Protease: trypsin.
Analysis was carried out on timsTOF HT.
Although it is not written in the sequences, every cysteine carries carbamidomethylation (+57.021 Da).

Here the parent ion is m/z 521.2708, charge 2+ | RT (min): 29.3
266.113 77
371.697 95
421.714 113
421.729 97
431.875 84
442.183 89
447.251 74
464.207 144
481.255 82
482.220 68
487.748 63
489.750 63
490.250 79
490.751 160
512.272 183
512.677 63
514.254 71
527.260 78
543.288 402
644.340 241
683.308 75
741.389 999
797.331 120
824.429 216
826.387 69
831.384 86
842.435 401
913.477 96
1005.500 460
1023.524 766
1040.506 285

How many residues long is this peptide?
The peptide has 10 residues.

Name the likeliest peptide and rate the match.
QATPTPDGVR
How sure: very strong

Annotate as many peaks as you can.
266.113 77 ?
371.697 95 ?
421.714 113 ?
421.729 97 y8++
431.875 84 ?
442.183 89 ?
447.251 74 ?
464.207 144 ?
481.255 82 ?
482.220 68 b5-NH3+
487.748 63 ?
489.750 63 ?
490.250 79 ?
490.751 160 ?
512.272 183 prec-H2O++
512.677 63 ?
514.254 71 ?
527.260 78 ?
543.288 402 y5+
644.340 241 y6+
683.308 75 ?
741.389 999 y7+
797.331 120 ?
824.429 216 y8-H2O+
826.387 69 ?
831.384 86 ?
842.435 401 y8+
913.477 96 y9+
1005.500 460 ?
1023.524 766 ?
1040.506 285 ?

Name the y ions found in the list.
y5, y6, y7, y8 and y9.